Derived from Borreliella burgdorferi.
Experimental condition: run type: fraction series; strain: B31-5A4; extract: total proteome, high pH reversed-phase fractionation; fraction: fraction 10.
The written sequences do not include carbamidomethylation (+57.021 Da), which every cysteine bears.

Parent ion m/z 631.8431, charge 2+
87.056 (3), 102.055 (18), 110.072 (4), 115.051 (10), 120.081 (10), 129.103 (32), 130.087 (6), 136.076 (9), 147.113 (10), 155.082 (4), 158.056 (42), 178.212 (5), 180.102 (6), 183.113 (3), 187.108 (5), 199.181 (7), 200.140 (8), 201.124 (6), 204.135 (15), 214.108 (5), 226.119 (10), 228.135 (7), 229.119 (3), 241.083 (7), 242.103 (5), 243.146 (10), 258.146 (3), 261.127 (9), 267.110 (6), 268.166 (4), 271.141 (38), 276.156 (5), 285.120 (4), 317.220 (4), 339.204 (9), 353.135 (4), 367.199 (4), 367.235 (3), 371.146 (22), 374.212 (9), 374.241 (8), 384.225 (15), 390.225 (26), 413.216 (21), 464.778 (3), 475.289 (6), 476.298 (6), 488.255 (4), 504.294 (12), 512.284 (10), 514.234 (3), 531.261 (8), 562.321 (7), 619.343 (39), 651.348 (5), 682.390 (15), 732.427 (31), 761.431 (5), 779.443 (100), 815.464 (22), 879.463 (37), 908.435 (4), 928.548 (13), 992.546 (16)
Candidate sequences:
#1 [Acetyl]-N[Deamidated]IIM[Oxidation]IGSTGIGK [highly likely]
Modified residues: acetylation on the N-terminus, deamidation on N1 and oxidation on M4
Chemical formula: C54H95N13O19S
Calculated monoisotopic mass: 1261.6588 Da
Mass error: +10.2 ppm
Matched intensity: 34%
Order taken from the database: N1-I2
Marked peaks:
ion	m/z
y1	147.11
y2	204.14
y3	317.22
y4	374.24
y5	475.29
y6	562.32
y7	619.34
y8	732.43
y9	879.46
y10	992.55
y1-H2O	129.10
y1-NH3	130.09
y2-NH3	187.11
y9-CH4SO	815.46
y10-CH4SO	928.55
GIG internal	228.14
IGS internal	258.15
IIM[Oxidation] internal	374.21